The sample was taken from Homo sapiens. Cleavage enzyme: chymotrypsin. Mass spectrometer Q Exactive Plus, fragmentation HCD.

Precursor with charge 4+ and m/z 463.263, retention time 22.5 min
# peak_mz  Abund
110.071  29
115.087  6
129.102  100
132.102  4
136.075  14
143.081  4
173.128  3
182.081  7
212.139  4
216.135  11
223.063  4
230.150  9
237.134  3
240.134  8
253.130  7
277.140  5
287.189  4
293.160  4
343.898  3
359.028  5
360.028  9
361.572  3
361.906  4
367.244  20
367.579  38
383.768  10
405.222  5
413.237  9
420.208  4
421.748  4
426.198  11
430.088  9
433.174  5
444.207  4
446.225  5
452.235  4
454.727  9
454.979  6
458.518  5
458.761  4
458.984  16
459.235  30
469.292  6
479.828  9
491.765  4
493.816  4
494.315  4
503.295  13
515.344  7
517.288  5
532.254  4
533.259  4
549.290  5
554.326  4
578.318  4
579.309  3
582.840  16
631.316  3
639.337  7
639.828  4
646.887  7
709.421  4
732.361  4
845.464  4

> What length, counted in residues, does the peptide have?
A total of 16 residues.

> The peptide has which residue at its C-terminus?
Y (tyrosine).

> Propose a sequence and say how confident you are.
SKTKKPPTHITVVHNY (0.99)

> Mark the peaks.
H immonium = 110.071, Y immonium = 136.075, y1 = 182.081, b2 = 216.135, b5 2+ = 287.189, y3 = 433.174, parent-H2O 4+ = 458.761, y8 2+ = 491.765, b9 2+ = 503.295, y4 = 532.254, y5 = 631.316, y11 2+ = 639.337, b13 2+ = 709.421, y6 = 732.361, y7 = 845.464

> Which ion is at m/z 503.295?
The m/z 503.295 peak is b9 2+, meaning the first 9 residues (SKTKKPPTH), charge 2+.